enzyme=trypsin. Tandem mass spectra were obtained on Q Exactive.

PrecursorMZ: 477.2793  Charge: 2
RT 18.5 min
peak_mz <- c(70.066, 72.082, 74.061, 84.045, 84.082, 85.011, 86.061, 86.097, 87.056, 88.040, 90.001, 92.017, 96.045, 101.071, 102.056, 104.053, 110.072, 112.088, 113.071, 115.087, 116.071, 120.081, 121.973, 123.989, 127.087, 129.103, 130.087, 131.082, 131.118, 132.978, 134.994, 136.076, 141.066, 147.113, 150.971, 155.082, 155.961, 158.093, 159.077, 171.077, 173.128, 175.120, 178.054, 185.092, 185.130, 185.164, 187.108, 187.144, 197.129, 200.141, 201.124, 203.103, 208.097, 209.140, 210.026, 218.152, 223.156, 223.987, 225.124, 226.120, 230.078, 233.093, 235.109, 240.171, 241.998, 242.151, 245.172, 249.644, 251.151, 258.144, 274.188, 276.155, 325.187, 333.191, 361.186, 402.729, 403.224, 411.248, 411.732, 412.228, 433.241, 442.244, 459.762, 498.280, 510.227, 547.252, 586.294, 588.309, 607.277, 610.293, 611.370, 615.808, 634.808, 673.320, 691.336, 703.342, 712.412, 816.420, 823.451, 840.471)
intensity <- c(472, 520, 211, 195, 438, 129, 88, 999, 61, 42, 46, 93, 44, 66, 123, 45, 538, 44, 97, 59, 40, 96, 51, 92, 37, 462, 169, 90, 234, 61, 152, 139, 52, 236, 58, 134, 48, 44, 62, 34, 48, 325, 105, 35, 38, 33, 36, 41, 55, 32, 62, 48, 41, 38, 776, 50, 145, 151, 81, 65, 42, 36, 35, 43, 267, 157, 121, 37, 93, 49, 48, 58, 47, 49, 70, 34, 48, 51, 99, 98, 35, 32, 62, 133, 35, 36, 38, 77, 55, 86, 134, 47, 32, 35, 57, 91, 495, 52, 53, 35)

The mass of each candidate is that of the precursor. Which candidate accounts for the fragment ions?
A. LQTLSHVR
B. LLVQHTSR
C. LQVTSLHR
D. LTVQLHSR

Choose A, LQTLSHVR. Matches (b and y ions) = 9 for A, 2 for B, 4 for C and 2 for D.

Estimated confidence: high, 99%
Fragment ions: 72.082: imm V; 74.061: imm T; 84.045: imm Q-NH3; 86.097: imm L/I; 101.071: imm Q; 110.072: imm H; 112.088: imm R-NH3; 158.093: y1-NH3; 175.120: y1; 225.124: b2-NH3; 242.151: b2; 249.644: y4++; 274.188: y2; 325.187: b3-H2O; 411.248: y3; 411.732: y7-H2O++; 412.228: y7-NH3++; 498.280: y4; 611.370: y5; 712.412: y6; 823.451: y7-NH3; 840.471: y7